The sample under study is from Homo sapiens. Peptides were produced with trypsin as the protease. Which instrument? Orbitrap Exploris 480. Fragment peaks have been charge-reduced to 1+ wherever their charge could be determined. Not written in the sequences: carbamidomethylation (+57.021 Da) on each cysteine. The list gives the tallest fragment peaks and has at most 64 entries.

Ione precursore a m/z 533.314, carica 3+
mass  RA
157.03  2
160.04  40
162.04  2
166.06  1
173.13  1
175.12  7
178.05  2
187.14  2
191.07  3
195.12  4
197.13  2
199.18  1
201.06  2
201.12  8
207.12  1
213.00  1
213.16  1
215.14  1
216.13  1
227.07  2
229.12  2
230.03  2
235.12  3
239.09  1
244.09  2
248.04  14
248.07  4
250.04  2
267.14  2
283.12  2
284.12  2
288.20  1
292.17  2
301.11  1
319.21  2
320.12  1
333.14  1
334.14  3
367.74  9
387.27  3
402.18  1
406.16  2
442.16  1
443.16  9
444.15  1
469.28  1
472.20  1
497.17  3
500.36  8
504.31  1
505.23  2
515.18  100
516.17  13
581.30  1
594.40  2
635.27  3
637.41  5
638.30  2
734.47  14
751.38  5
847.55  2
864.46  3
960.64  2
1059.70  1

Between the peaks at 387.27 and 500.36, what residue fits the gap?
A residue mass of 113.08, that of leucine or isoleucine (L/I), matches the observed gap of 113.09.

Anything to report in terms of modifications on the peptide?
Modifications to report: none.

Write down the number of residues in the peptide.
Residue count: 13.

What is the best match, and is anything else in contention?
SCYKVLIPHLVIR (99%)

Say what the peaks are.
y1 (175.12), b2 (248.07), y2 (288.20), y5++ (319.21), y6++ (367.74), y3 (387.27), y4 (500.36), y10++ (594.40), y5 (637.41), b5 (638.30), y6 (734.47), b6 (751.38), y7 (847.55), b7 (864.46), y8 (960.64), y9 (1059.70)

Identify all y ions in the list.
y1, y2, y3, y4, y5, y6, y7, y8, y9 and y10.

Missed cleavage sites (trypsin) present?
1 skipped, after K4.

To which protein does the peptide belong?
Serine-protein kinase ATM (ATM, Q13315), residues 1250 to 1262.